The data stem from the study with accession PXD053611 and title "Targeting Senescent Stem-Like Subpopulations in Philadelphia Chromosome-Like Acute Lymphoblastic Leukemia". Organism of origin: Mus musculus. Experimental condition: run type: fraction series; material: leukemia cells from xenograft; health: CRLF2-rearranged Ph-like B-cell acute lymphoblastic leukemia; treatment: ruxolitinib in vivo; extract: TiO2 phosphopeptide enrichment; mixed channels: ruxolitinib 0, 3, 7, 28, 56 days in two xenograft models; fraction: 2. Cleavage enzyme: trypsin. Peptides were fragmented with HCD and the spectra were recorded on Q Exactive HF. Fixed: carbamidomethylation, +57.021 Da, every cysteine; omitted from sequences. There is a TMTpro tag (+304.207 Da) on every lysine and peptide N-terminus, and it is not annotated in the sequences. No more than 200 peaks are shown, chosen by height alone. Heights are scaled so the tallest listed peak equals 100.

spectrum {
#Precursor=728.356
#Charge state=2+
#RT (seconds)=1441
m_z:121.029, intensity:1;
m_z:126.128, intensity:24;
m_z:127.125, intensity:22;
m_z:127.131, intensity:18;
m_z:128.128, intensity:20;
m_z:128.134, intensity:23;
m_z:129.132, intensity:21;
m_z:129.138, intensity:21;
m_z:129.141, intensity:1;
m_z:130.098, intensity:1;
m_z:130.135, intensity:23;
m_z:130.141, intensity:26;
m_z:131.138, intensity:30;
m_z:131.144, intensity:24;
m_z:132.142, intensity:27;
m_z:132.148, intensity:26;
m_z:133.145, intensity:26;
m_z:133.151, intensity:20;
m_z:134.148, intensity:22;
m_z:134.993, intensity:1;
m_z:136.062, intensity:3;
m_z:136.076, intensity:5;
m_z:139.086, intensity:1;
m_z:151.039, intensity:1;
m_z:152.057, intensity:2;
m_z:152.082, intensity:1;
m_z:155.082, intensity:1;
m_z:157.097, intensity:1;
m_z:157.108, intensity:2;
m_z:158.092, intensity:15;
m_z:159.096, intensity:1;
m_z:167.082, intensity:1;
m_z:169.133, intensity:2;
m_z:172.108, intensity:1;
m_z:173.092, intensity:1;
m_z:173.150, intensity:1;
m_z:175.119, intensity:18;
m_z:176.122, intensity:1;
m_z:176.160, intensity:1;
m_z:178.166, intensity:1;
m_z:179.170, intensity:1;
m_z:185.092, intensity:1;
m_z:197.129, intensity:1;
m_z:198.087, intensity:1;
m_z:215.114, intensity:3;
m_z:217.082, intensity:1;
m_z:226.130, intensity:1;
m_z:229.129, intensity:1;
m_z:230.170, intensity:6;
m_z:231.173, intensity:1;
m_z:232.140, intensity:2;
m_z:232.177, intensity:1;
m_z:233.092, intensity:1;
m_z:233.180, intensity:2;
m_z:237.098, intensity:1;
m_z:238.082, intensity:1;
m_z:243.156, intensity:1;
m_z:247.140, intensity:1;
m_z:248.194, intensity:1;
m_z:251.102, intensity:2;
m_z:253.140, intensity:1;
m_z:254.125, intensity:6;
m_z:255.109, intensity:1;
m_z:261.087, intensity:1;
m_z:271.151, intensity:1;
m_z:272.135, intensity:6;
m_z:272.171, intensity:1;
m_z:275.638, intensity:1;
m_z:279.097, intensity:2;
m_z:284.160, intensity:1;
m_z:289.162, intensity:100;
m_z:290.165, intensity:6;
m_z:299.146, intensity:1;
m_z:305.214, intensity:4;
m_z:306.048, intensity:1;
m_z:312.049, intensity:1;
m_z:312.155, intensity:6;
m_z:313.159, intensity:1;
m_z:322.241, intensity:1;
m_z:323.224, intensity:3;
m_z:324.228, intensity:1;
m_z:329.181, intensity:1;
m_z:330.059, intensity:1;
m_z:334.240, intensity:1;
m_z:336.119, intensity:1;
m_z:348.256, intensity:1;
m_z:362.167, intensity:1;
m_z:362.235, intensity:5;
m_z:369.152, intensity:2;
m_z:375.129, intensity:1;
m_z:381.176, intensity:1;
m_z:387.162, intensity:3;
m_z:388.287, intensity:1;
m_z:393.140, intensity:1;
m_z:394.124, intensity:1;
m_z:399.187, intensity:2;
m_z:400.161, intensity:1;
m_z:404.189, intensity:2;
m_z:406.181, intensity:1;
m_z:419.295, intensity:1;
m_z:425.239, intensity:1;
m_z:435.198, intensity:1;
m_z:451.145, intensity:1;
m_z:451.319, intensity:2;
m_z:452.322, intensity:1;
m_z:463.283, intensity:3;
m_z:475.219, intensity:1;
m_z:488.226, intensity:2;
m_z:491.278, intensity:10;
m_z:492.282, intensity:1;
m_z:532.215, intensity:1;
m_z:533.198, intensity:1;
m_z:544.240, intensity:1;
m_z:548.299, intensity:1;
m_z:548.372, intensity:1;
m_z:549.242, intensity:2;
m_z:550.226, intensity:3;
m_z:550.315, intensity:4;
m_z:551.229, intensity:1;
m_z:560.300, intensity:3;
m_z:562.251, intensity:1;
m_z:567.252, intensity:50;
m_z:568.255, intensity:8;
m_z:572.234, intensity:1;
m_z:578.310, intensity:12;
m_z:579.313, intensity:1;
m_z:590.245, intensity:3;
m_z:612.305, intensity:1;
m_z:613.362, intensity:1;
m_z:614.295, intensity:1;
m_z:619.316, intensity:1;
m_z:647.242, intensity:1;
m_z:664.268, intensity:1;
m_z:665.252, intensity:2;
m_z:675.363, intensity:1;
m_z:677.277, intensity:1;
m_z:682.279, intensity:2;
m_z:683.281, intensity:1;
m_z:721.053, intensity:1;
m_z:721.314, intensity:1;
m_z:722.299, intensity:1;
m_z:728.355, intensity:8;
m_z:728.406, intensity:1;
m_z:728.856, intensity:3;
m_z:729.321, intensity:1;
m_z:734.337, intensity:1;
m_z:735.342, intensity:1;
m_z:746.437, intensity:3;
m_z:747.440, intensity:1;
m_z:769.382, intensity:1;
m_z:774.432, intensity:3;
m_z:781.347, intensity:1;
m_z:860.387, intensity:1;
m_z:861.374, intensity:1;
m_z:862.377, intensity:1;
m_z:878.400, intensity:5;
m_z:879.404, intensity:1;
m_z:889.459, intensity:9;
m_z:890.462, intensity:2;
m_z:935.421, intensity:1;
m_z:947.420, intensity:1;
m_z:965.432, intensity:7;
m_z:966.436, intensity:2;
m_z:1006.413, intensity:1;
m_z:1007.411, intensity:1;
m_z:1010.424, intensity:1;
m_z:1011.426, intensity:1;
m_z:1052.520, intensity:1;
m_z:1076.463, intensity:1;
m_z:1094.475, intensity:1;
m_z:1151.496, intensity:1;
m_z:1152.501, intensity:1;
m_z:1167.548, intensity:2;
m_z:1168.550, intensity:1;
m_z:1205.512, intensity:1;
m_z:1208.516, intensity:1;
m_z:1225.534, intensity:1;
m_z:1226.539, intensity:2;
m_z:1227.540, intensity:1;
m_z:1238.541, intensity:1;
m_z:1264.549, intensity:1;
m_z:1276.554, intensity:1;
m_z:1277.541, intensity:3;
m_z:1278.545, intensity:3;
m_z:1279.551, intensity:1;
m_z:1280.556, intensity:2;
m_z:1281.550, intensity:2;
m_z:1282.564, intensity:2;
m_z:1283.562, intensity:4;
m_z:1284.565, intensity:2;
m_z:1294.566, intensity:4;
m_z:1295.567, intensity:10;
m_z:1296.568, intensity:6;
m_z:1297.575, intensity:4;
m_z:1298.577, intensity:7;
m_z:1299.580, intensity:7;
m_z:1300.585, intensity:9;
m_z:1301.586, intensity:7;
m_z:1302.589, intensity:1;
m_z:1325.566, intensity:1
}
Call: GESPVDYDGGR
Conf.: 99%
Other possibilities: n/a
PTMs: only the fixed ones | Elemental formula: C55[13C]7H95N15[15N]2O23 | Backbone bonds with an ion: 10 of 10 | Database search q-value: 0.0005 | Source protein: Protein disulfide-isomerase A6 (Pdia6, Q922R8) | Position in protein: 246-256
Fragment ions: 126.128 reporter, 127.125 reporter, 127.131 reporter, 128.128 reporter, 128.134 reporter, 129.132 reporter, 129.138 reporter, 129.141 reporter, 130.135 reporter, 130.141 reporter, 131.138 reporter, 131.144 reporter, 132.142 reporter, 132.148 reporter, 133.145 reporter, 133.151 reporter, 134.148 reporter, 136.076 imm Y, 157.097 int SP-28, 157.108 y1-18, 158.092 y1-17, 159.096 y1-17 13C, 167.082 int SP-18, 169.133 int PV-28, 175.119 y1, 176.122 y1 13C, 185.092 int SP, 197.129 int PV, 215.114 y2-17, 217.082 int ES, 232.140 y2, 251.102 int DY-28, 271.151 y3-18, 272.135 y3-17, 279.097 int DY, 284.160 int SPV, 289.162 y3, 290.165 y3 13C, 305.214 intact tag, 312.155 int PVD, 313.159 int PVD 13C, 334.240 a1, 336.119 int YDG, 362.235 b1, 387.162 y4-17, 393.140 int YDGG, 394.124 int DYD, 399.187 int SPVD, 404.189 y4, 451.145 int DYDG, 463.283 a2, 475.219 int PVDY, 491.278 b2, 492.282 b2 13C, 549.242 y5-18, 550.226 y5-17, 550.315 a3, 551.229 y5-17 13C, 560.300 b3-18, 567.252 y5, 568.255 y5 13C, 578.310 b3, 579.313 b3 13C, 590.245 int PVDYD, 664.268 y6-18, 665.252 y6-17, 675.363 b4, 682.279 y6, 683.281 y6 13C, 728.355 p^2+, 728.856 p^2+ 13C, 746.437 a5, 747.440 a5 13C, 774.432 b5, 781.347 y7, 860.387 y8-18, 861.374 y8-17, 862.377 y8-17 13C, 878.400 y8, 879.404 y8 13C, 889.459 b6, 890.462 b6 13C, 947.420 y9-18, 965.432 y9, 966.436 y9 13C, 1052.520 b7, 1076.463 y10-18, 1094.475 y10, 1167.548 b8, 1168.550 b8 13C